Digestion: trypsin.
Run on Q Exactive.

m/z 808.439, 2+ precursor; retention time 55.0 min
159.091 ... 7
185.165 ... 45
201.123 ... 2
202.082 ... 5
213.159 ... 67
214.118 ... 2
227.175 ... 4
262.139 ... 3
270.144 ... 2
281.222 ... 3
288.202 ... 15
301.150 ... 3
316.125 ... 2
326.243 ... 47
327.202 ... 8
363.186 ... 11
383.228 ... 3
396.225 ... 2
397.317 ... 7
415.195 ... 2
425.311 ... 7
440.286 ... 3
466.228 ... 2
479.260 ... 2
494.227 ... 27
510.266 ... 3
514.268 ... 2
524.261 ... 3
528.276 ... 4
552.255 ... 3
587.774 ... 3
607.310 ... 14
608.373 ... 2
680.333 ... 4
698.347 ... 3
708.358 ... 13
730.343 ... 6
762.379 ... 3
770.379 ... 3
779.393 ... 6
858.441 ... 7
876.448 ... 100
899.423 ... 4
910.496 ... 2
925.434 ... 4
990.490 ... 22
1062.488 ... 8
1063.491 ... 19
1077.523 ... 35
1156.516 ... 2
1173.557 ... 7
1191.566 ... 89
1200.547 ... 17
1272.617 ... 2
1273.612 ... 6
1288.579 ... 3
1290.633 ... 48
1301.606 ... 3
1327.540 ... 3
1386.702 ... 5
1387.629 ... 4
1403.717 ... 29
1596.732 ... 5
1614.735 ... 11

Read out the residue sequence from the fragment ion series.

Precursor: m/z 808.439; charge: 2+; neutral mass: 1614.863 Da.

y-ion series, C-terminus onward, starting at 19.018 (water plus a proton):
y2 262.139: +243.121 = a gap that could be D + K, or R + S
y3 363.186: +101.047 = T
y4 494.227: +131.041 = M
y5 607.310: +113.083 = L/I
y6 708.358: +101.048 = T
y7 779.393: +71.035 = A
y8 876.448: +97.055 = P
y9 990.490: +114.042 = N
y10 1077.523: +87.033 = S
y11 1191.566: +114.043 = N
y12 1290.633: +99.067 = V
y13 1403.717: +113.084 = L/I
Last y -> MH+ (whole peptide): 212.15 = a gap that could be L/I + V

Reading the b ions from the N-terminus, with a proton (1.007) as the start:
b2 213.159: +212.152 = a gap that could be L/I + V
b3 326.243: +113.084 = L/I
b4 425.311: +99.068 = V

Combined: [gap 212.152]LVNSNPATLMT[gap 243.121]. These steps give only the mass of each gap. Any L could be I.

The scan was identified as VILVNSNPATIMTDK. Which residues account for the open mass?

VI accounts for the 212.152 gap (calc. 212.152).
DK accounts for the 243.121 gap (calc. 243.122).
Total: 1614.865 Da calculated, 1614.863 Da from the precursor.

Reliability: 99%
Labelled peaks:
* 262.139 = y2
* 363.186 = y3
* 494.227 = y4
* 607.310 = y5
* 708.358 = y6
* 779.393 = y7
* 876.448 = y8
* 990.490 = y9
* 1077.523 = y10
* 1191.566 = y11
* 1290.633 = y12
* 1403.717 = y13
* 213.159 = b2
* 326.243 = b3
* 425.311 = b4
* 858.441 = y8-H2O
* 1173.557 = y11-H2O
* 587.774 = y11-NH3++
* 1272.617 = y12-H2O
* 1273.612 = y12-NH3
* 1386.702 = y13-NH3
* 608.373 = b6-H2O
* 185.165 = a2
* 397.317 = a4
* 202.082 = NS internal
* 214.118 = VN internal
* 227.175 = IL internal
* 270.144 = PAT internal
* 301.150 = VNS internal
* 316.125 = NSN internal
* 327.202 = LVN internal
* 383.228 = PATI internal
* 415.195 = VNSN internal
* 440.286 = ILVN internal
* 514.268 = PATIM internal